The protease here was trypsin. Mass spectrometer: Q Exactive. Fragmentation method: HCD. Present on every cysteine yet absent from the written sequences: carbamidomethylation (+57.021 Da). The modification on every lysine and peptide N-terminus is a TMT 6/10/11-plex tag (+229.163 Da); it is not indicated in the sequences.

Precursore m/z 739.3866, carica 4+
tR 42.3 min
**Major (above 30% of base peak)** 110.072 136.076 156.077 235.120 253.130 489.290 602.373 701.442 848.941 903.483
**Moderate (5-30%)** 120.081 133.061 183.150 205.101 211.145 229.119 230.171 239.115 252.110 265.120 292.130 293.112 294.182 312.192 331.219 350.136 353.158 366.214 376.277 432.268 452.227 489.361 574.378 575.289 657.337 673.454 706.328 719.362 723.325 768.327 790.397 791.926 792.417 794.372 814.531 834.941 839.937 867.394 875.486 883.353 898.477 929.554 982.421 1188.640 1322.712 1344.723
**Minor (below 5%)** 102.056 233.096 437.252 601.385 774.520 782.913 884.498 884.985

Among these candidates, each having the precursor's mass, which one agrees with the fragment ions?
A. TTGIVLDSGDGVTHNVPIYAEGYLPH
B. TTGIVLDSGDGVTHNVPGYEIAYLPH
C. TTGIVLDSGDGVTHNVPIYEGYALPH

C fits best. Matching b and y ions: 15 for A, 15 for B and 17 for C.

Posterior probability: 99%
What each peak is:
602.373 b4
253.130 y2
701.442 b5
110.072 H immonium
136.076 Y immonium
235.120 y2-H2O
156.077 y1
489.290 b3
848.941 b15++
574.378 a4
183.150 internal PI-CO
230.171 cleaved tag
898.477 b16++
211.145 internal PI
929.554 b7
814.531 b6
353.158 internal THN
657.337 y6
229.119 internal LD
331.219 b1
252.110 internal HN
292.130 internal GYA
350.136 internal YEG
265.120 internal YE-CO
239.115 internal TH
791.926 b14++
452.227 internal VTHN
432.268 b2
1344.723 b12
366.214 y3
293.112 internal YE
839.937 b15-H2O++
1188.640 b10
102.056 E immonium
437.252 y4
782.913 b14-H2O++